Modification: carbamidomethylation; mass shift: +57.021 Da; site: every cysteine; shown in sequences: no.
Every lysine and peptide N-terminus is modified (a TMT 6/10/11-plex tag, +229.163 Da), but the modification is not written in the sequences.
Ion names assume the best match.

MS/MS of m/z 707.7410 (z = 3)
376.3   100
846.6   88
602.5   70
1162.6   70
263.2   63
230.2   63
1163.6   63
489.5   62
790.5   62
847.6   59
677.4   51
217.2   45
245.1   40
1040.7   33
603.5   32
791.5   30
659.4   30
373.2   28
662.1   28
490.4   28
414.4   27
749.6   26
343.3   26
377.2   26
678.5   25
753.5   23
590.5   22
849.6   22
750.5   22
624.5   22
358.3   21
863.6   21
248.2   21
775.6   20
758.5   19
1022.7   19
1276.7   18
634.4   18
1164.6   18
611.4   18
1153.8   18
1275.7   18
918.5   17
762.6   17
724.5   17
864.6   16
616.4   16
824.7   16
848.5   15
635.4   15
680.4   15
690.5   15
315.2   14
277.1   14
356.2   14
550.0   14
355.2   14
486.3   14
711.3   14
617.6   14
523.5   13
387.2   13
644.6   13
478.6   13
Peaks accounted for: 315.2 is a1, 343.3 is b1, 358.3 is y1-H2O, 376.3 is y1, 377.2 is y1 13C, 489.5 is y2, 490.4 is y2 13C, 590.5 is b3, 602.5 is y3, 603.5 is y3 13C, 659.4 is b4-H2O, 677.4 is b4, 678.5 is b4 13C, 749.6 is y4, 790.5 is b5, 791.5 is b5 13C, 846.6 is y5, 847.6 is y5 13C, 918.5 is b6, 1162.6 is b8, 1163.6 is b8 13C, 1275.7 is b9
ID: ISCSIQEDLPFLLK
Match confidence: confident, 99%
Elemental formula: C91[13C]8H163N19[15N]2O27S | Theoretical neutral mass: 2120.1957 Da | Error: +2.6 ppm | Matched intensity: 51% | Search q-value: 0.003 | Measured neutral mass: 2120.201 Da

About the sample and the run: Sample species: Homo sapiens. Protease for the digest: trypsin. Tandem mass spectra were obtained on Orbitrap Fusion by means of HCD fragmentation. Expect fragment mass errors of up to 0.5 m/z.